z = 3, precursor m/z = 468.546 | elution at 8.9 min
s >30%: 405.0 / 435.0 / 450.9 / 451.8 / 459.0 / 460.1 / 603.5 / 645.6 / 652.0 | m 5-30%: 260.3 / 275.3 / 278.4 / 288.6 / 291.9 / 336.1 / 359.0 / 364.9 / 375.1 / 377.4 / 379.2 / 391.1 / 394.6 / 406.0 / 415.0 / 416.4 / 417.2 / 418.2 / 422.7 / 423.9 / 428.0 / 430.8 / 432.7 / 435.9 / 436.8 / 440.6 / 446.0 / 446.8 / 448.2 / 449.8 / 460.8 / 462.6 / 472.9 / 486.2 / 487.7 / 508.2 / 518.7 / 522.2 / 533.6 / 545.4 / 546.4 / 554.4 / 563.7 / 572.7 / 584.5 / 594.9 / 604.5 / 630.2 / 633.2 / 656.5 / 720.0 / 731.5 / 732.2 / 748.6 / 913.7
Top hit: TPGREDDDEEIK
Certainty: almost certain
Close rivals: none found
PTMs: none | Elemental formula: C56H90N16O26 | Monoisotopic mass: 1402.6212 Da | Intensity explained: 30% | Protein: PTS glucose transporter subunit IIA (CPZ25_020425, A0A4P9CF28) | Organism: Eubacterium maltosivorans | Neutral mass: 1402.616 Da
Fragment annotation: y2+ at 260.3; y6++ at 375.1; y11+++ or b8-H2O++ at 435.0; b9++ at 508.2; b10++ at 572.7; y10++ at 603.5; y5+ at 633.2; y11++ at 652.0; b6+ at 656.5; y6+ at 748.6

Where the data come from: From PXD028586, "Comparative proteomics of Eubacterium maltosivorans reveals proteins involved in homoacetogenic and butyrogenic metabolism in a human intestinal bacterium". This one is from Eubacterium maltosivorans. Experimental condition: material: cells; time: late exponential phase. Enzyme used for proteolysis: trypsin. Data were collected with CID fragmentation on LTQ Orbitrap. Fragment tolerance: 0.5 m/z.